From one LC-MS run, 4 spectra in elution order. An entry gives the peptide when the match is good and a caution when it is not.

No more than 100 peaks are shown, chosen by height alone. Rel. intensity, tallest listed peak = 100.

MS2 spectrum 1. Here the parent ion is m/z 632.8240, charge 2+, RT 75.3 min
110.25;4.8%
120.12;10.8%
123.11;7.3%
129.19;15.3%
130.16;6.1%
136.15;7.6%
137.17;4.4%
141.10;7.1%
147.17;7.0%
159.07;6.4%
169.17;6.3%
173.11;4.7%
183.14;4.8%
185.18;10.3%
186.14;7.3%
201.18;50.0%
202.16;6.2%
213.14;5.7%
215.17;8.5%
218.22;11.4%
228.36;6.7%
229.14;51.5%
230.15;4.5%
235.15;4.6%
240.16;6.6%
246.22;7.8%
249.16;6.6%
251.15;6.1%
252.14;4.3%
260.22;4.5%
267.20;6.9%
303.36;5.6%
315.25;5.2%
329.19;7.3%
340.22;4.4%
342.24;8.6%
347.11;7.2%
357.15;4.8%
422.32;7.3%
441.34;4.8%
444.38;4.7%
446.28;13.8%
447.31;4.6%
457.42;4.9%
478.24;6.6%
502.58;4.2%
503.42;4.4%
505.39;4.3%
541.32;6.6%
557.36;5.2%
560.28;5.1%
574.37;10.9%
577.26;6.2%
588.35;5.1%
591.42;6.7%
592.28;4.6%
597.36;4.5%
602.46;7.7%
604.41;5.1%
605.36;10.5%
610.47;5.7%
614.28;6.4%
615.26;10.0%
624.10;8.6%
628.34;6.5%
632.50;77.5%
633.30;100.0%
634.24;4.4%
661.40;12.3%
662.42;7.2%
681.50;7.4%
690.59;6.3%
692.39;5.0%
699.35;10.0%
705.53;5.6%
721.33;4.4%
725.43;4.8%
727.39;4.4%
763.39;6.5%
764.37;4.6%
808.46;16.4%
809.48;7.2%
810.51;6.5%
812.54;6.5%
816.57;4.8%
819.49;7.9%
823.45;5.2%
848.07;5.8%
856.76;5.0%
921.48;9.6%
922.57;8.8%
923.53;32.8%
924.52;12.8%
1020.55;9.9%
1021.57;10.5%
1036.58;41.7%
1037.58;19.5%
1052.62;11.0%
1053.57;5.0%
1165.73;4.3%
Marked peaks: y2 +KA at 218.22, y3 +E at 347.11, y4 +V at 446.28, y5 +Q at 574.37, y6 +S at 661.40, y7 +F at 808.46, y8 +D at 923.53, y9 +L at 1036.58, y10 +E at 1165.73, b2 +VE at 229.14, b3 +L at 342.24, b4 +D at 457.42, b5 +F at 604.41, b7 +SQ at 819.49, y3-H2O at 329.19, y5-NH3 at 557.36, a2 at 201.18, parent-H2O(2+) at 624.10, imm. F at 120.12, y4 M+1 at 447.31, y7 M+1 at 809.48, y8 M+1 at 924.52, y9 M+1 at 1037.58
Proposed peptides:
1. VELDFSQVEKA, probability 0.99
Mods: none
Error: -1.0 ppm
Cleavages seen: 9 of 10
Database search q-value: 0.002
Stretches of unproven order: K10-A11

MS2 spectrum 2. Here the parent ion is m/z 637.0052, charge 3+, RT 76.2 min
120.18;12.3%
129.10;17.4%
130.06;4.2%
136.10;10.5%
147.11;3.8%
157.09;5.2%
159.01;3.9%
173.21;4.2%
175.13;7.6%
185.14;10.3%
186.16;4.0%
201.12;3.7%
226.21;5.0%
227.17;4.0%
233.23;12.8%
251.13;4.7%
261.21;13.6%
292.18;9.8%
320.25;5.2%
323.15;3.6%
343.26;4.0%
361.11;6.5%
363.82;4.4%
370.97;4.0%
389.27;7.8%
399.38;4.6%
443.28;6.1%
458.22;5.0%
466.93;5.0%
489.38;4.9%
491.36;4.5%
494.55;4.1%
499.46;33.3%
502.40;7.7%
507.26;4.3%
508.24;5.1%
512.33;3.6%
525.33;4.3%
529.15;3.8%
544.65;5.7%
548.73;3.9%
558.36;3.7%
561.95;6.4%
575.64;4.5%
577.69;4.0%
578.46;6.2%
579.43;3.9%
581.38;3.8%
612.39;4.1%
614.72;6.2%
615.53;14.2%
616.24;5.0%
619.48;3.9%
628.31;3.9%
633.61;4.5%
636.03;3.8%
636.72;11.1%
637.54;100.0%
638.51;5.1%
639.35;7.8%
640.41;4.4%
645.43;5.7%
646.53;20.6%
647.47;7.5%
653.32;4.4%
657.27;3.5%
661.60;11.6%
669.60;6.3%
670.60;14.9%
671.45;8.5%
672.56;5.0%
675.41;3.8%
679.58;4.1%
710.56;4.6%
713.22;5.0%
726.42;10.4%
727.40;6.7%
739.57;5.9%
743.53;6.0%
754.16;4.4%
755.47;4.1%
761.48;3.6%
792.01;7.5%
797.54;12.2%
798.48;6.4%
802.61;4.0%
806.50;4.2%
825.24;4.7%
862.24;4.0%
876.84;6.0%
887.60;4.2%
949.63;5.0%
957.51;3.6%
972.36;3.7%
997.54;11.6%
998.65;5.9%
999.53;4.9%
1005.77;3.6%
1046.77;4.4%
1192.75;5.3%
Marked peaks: y1 +R at 175.13, y3 +TL at 389.27, y4 +I at 502.40, y5 +H at 639.35, y6 +S at 726.42, y7 +A at 797.54, y7(2+) at 399.38, y9 +SL at 997.54, y9(2+) at 499.46, y13(2+) at 679.58, y14(2+) +K at 743.53, b2 +LF at 261.21, y1-H2O at 157.09, a2 at 233.23, imm. F at 120.18, imm. Y at 136.10, y7 M+1 at 798.48, y9 M+1 at 998.65
Proposed peptides:
1. LFYKPGAC[+31.9898]SLASHITLR, probability 0.30

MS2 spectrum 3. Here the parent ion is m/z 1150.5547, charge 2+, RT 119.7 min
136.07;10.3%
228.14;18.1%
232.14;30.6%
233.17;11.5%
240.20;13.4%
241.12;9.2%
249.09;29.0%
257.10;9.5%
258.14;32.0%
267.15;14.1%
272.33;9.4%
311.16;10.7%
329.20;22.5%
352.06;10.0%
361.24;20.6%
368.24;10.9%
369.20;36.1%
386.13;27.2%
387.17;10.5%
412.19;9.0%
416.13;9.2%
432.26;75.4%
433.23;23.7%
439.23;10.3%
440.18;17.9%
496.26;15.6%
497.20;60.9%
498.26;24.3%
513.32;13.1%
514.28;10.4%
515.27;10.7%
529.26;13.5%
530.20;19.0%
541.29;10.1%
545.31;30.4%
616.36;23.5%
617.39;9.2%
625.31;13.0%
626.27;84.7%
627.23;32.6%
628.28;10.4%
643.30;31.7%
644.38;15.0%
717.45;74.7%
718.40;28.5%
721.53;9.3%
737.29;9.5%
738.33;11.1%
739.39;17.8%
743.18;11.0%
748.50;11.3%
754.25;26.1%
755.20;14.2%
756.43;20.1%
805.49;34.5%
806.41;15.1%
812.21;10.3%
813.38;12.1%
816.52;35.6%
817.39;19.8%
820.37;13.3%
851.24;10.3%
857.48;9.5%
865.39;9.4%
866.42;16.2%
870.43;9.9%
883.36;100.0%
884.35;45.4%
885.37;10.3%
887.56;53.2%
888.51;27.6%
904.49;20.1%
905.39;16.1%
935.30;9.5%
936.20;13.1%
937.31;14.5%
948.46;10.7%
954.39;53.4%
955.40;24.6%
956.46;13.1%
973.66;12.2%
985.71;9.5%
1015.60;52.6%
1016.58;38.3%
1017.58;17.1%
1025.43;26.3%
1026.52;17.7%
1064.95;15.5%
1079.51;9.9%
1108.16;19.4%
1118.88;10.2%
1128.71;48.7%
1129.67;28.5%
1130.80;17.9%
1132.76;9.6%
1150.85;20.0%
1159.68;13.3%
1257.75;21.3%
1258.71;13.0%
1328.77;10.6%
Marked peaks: y2 +GR at 232.14, y3 +E at 361.24, y4 +A at 432.26, y5 +I at 545.31, y6 +A at 616.36, y7 +T at 717.45, y8 +V at 816.52, y9 +A at 887.56, y10 +Q at 1015.60, y11 +L at 1128.71, y12 +E at 1257.75, y13 +A at 1328.77, b2 +QE at 258.14, b3 +Q at 386.13, b4 +Q at 514.28, b5 +E at 643.30, b2-H2O at 240.20, b3-H2O at 368.24, b3-NH3 at 369.20, b4-H2O at 496.26, b4-NH3 at 497.20, b5-H2O at 625.31, b5-NH3 at 626.27, b6-H2O at 754.25, b7-H2O at 883.36, b8-H2O at 954.39, b9-H2O at 1025.43, y4 M+1 at 433.23, b4-NH3 M+1 at 498.26, y6 M+1 at 617.39, b5-NH3 M+1 at 627.23, b5 M+1 at 644.38, y7 M+1 at 718.40, b6-H2O M+1 at 755.20, y8 M+1 at 817.39, b7-H2O M+1 at 884.35, y9 M+1 at 888.51, y10 M+1 at 1016.58, y11 M+1 at 1129.67, y12 M+1 at 1258.71
Proposed peptides:
1. QEQQEQ[Deamidated]EAAELQAVTAIAEGR, probability 0.55
2. QEQQ[Deamidated]EQEAAELQAVTAIAEGR, probability 0.30
The fragments leave the site open.

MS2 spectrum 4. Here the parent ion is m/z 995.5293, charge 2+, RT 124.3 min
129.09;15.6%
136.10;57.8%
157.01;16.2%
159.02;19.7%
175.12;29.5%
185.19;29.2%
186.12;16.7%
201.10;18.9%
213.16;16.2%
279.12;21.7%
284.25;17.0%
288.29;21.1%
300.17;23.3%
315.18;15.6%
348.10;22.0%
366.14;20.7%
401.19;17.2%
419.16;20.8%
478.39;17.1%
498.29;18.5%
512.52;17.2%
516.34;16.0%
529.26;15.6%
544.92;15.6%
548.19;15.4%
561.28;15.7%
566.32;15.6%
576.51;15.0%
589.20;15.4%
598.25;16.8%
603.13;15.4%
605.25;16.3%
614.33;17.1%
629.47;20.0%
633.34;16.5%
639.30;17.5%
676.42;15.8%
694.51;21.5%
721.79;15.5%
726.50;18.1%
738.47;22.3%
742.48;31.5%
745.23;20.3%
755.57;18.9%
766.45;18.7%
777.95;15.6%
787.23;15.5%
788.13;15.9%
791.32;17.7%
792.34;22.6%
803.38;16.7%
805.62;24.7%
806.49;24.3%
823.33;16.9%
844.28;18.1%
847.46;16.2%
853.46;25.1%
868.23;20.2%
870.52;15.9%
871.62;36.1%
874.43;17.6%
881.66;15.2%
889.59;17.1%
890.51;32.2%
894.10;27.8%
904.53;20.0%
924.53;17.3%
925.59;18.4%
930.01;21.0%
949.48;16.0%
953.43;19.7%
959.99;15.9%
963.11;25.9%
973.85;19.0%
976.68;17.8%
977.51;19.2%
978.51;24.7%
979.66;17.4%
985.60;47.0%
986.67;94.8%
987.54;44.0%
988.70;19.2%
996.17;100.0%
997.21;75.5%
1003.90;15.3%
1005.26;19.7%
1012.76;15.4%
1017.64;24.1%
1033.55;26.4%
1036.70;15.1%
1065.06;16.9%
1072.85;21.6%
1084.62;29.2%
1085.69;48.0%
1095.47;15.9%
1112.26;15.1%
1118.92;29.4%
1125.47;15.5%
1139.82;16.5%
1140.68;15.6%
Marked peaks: y1 +R at 175.12, y2 +L at 288.29, y5 +LDI at 629.47, y6 +L at 742.48, y7 +Q at 870.52, y8 +N[Deamidated] at 985.60, y9 +V at 1084.62, b2 +VL at 213.16, b3 +S at 300.17, y7-NH3 at 853.46, a2 at 185.19, y3 or a4 at 401.19, b5-H2O or y4-H2O at 498.29, y4 or b5 at 516.34, parent-H2O(2+) at 986.67
Proposed peptides:
1. VLSESDFQVN[Deamidated]QLLDILR, probability 0.90
2. VLSESDFQVNQ[Deamidated]LLDILR, probability 0.10
The fragments leave the site open.
Mods: deamidation on N10
Error: +1.1 ppm
Cleavages seen: 9 of 16
Stretches of unproven order: V1-L2, E4-Q8, L13-I15

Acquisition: Protease for the digest: trypsin. Acquisition details: instrument Orbitrap Fusion, fragmentation HCD. Fragments were measured at unit resolution, so match them within 0.5 m/z.